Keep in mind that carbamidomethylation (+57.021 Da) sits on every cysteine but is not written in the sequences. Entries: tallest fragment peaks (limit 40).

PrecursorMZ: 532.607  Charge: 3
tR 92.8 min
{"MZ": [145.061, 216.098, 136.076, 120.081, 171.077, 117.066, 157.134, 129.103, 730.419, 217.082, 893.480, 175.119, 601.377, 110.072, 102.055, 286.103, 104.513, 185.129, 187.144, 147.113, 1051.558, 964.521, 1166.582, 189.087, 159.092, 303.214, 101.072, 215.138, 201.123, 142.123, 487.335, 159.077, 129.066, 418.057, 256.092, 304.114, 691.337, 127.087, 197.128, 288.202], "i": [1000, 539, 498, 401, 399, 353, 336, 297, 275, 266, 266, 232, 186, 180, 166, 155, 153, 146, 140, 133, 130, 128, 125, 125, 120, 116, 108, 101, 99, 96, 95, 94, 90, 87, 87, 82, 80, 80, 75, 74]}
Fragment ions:
147.113 y1
303.214 y2
487.335 y4
601.377 y5
730.419 y6
893.480 y7
964.521 y8
1051.558 y9
1166.582 y10
145.061 b2
216.098 b3
129.103 y1-H2O
117.066 a2
101.072 internal GA-CO
129.066 internal GA
157.134 internal AL-CO
159.077 internal SA
185.129 internal AL
187.144 internal LT-CO
189.087 internal TD-CO
197.128 internal LT-H2O
215.138 internal LT
217.082 internal TD
286.103 internal TDS-H2O
304.114 internal TDS
102.055 imm. E
136.076 imm. Y
Matches:
#1 SGALTDSAYENAIRK [firm, 99%]
Modified residues: none
Matched intensity: 74%
Bond coverage: 11 of 14
Source protein: 5-methyltetrahydropteroyltriglutamate--homocysteine methyltransferase (metE, Q7WKM7)
Protein's organism: Bordetella bronchiseptica
Neutral mass: 1594.799 Da
Order not shown by the fragments: S1-G2, L4-T5, A12-I13

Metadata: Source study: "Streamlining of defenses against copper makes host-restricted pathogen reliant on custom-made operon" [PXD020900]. The sample was taken from Bordetella bronchiseptica. Sample details: material: cells; medium: Stainer-Scholte medium. Proteins were proteolysed with trypsin. Acquisition instrument: Q Exactive.